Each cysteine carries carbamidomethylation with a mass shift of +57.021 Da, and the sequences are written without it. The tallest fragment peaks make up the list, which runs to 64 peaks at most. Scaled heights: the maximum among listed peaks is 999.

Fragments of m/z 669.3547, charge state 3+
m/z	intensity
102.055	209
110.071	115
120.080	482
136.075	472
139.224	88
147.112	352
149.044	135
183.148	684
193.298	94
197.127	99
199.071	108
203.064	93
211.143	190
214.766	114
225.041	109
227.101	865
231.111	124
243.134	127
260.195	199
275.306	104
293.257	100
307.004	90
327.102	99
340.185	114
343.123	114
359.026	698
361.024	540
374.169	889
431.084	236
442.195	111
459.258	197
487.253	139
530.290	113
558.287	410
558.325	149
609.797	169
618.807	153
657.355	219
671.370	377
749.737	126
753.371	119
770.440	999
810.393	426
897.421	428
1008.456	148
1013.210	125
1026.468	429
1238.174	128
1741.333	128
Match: VPEFIALPIESGSENYLK, 99%
Modifications: none | Formula: C93H144N20O29 | Precursor error: +0.7 ppm | Share of listed intensity explained: 54% | Backbone bonds with an ion: 9 of 17 | Source protein: Bm3848 (Bm3848, A0A0H5SKM8) | Protein's organism: Brugia malayi
Explained peaks: immonium E at 102.06, immonium F at 120.08, immonium Y at 136.08, y1 at 147.11, b2 at 197.13, y2 at 260.20, internal PIE at 340.19, internal PEF at 374.17, internal PEFI at 487.25, internal PEFIA at 558.29, y11-H2O++ at 609.80, y11++ at 618.81, b6 at 657.36, internal PEFIAL at 671.37, y6 at 753.37, b7 at 770.44, y7 at 810.39, y8 at 897.42, y9-H2O at 1008.46, y9 at 1026.47

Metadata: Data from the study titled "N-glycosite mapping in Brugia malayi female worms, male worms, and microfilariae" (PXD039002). Taxon: Brugia malayi. Sample conditions: material: whole worms; time: adult female; treatment: PNGase F deglycosylation in 18O water; extract: total tryptic peptides (no enrichment). Proteolysis: trypsin. These are HCD spectra acquired on Q Exactive.